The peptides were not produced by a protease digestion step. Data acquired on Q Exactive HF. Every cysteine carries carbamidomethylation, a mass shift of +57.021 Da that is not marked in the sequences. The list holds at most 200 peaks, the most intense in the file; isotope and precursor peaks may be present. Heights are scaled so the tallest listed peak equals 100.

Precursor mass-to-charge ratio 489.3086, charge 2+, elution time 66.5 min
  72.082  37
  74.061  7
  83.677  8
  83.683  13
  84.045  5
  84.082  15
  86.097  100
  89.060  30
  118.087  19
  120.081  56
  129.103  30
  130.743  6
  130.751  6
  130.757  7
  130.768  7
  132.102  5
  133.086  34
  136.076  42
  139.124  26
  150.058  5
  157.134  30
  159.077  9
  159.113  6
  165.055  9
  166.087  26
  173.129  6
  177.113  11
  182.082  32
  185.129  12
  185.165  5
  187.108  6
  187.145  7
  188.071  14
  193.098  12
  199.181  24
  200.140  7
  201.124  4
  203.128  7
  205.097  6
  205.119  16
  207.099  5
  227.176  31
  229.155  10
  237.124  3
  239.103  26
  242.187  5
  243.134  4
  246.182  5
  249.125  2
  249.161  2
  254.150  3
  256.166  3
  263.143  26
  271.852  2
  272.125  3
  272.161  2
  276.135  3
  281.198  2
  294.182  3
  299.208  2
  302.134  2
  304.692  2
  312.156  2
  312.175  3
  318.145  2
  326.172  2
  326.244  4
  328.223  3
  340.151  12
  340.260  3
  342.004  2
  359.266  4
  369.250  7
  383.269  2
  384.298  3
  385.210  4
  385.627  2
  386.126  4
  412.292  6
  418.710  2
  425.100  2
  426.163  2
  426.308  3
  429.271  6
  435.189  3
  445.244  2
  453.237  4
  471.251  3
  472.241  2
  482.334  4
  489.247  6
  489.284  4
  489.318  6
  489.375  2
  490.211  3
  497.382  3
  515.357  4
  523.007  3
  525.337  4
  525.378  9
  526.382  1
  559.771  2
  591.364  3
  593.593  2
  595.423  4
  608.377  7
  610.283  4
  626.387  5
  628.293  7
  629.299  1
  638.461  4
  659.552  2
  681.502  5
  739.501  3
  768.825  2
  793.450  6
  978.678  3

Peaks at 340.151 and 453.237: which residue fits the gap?
Peak-to-peak difference 113.086; matches leucine or isoleucine (L/I), residue mass 113.084.

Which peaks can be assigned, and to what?
y1 at 182.082; y2 at 239.103; y3 at 340.151; y4 at 453.237; b2 at 200.140; b3 at 299.208; b4 at 412.292; b5 at 525.378; b6 at 638.461; b3-H2O at 281.198; a4 at 384.298; a5 at 497.382; int LTG-H2O at 254.150; int LTG at 272.161; int VIL at 326.244; int LLT at 328.223; int ILL at 340.260; immonium V at 72.082; immonium T at 74.061; immonium K-NH3 at 84.082; immonium L/I at 86.097; immonium Y at 136.076; b5 isotope at 526.382

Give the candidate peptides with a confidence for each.
1) AKVILLTGY | 90%

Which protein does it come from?
Uracil phosphoribosyltransferase homolog (UPRT, Q96BW1), residues 47 to 55.

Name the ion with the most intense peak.
At m/z 86.097: immonium L/I, corresponding to the immonium ion of leucine or isoleucine.

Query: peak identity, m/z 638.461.
The peak at m/z 638.461 is the ion b6, which here means the first 6 residues (AKVILL), charge 1+.

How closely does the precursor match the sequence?
The m/z should be 489.3051 in theory, so the error is +7.1 ppm.